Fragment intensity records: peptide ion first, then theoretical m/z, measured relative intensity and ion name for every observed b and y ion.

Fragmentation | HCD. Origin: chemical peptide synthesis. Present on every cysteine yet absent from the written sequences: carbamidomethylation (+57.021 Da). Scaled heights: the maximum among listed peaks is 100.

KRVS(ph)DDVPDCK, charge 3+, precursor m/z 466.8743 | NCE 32
147.1128	7	y1
260.1152	34	y4++
285.2033	2	b2
307.1435	68	y2
309.6494	2	y5++
384.2718	2	b3
391.1656	20	b6++
422.1704	17	y3
440.6999	2	b7++
519.2231	100	y4
618.2916	5	y5
733.3185	2	y6
781.3240	11	b6
880.3924	5	b7

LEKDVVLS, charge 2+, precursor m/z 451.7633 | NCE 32
106.0499	79	y1
219.1339	69	y2
243.1339	16	b2
342.7000	5	b6++
371.2289	9	b3
486.2558	44	b4
585.3243	83	b5
660.3926	14	y6
684.3926	100	b6
789.4352	10	y7

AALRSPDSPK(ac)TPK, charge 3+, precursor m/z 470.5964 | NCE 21
143.0815	20	b2
244.1656	3	y2
306.6894	28	y5++
345.2133	3	y3
350.2054	12	y6++
356.1928	11	b7++
399.7089	16	b8++
412.2667	2	b4
456.2453	2	y8++
499.2987	3	b5
499.7613	1	y9++
515.3188	5	y4
533.2880	2	b10++
577.8118	10	y10++
583.8118	2	b11++
612.3715	34	y5
634.3539	100	y11++
669.8724	27	y12++
699.4036	13	y6
711.3784	12	b7
798.4105	13	b8
814.4305	3	y7

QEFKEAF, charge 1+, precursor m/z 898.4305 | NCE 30
166.0863	19	y1
258.1085	100	b2
405.1768	55	b3
494.2609	98	y4
533.2719	17	b4
641.3293	72	y5
662.3144	39	b5
733.3515	58	b6

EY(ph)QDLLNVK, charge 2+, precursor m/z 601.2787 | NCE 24
147.1128	30	y1
246.1812	30	y2
360.2242	100	y3
373.0795	18	b2
415.2425	3	y7++
473.3082	93	y4
501.1381	3	b3
536.7574	7	y8++
586.3923	34	y5
616.1650	5	b4
701.4192	59	y6
729.2491	6	b5
829.4778	33	y7
842.3332	4	b6
956.3761	3	b7
1055.4445	3	b8
1072.5074	4	y8

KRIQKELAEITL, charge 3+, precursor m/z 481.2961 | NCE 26
132.1019	39	y1
233.1496	41	y2
285.2033	1	b2
327.7241	2	b5++
392.2454	1	b6++
448.7874	4	b7++
484.3060	9	b8++
526.3460	5	b4
548.8273	55	b9++
605.3693	100	b10++
654.4410	2	b5
655.8932	76	b11++
783.4835	3	b6
896.5676	3	b7
967.6047	2	b8
1096.6473	2	b9